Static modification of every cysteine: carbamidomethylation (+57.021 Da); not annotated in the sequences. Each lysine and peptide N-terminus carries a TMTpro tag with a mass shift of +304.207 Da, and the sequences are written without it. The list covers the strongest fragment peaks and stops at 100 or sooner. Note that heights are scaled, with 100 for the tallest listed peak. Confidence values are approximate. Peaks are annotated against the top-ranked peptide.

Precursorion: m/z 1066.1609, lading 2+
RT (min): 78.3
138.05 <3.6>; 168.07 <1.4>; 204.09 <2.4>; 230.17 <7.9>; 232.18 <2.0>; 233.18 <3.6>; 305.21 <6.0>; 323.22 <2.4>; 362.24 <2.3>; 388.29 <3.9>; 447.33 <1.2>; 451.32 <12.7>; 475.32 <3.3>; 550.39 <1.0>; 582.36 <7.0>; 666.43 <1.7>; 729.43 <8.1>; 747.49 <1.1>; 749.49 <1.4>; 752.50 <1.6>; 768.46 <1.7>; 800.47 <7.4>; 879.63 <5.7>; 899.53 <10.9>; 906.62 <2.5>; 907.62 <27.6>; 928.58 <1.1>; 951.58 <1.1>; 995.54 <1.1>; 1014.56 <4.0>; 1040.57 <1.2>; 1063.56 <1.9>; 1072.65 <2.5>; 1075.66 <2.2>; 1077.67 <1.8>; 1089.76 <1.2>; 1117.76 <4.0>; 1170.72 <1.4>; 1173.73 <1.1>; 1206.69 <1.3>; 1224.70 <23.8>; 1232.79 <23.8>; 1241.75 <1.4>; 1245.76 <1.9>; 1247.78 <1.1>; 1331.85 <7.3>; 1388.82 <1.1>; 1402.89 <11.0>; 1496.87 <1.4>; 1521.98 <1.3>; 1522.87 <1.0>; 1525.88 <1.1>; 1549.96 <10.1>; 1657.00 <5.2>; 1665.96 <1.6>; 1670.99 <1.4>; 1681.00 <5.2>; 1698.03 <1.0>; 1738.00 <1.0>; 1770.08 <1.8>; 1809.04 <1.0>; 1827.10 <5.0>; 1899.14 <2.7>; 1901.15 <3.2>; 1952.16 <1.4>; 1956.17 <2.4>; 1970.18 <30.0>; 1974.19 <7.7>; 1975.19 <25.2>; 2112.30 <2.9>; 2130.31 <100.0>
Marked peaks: 451.32 = y1 +K, 582.36 = y2 +M, 729.43 = y3 +F, 800.47 = y4 +A, 899.53 = y5 +V, 1014.56 = y6 +D, 1224.70 = y8 +PL, 1657.00 = y9 +K, 1770.08 = y10 +L, 362.24 = b1 +G, 475.32 = b2 +L, 907.62 = b3 +K, 1117.76 = b5 +PL, 1232.79 = b6 +D, 1331.85 = b7 +V, 666.43 = b7^2, 1402.89 = b8 +A, 1549.96 = b9 +F, 1681.00 = b10 +M, 1206.69 = y8-H2O, 447.33 = a2, 879.63 = a3, 1089.76 = a5, 305.21 = cleaved tag
Suggested sequence: GLKPLDVAFMK - confident
PTMs: only the fixed ones; Chemical formula: C81[13C]21H170N16[15N]6O23S; Calculated monoisotopic mass: 2130.3057 Da; Cleavages seen: 9 of 10; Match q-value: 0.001; Observed mass: 2130.307 Da; Specificity: one end was not made by the enzyme; Stretches of unproven order: P4-L5

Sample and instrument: The sample derives from Rattus norvegicus. Peptides were generated by digestion with trypsin. Instrument used: Q Exactive HF.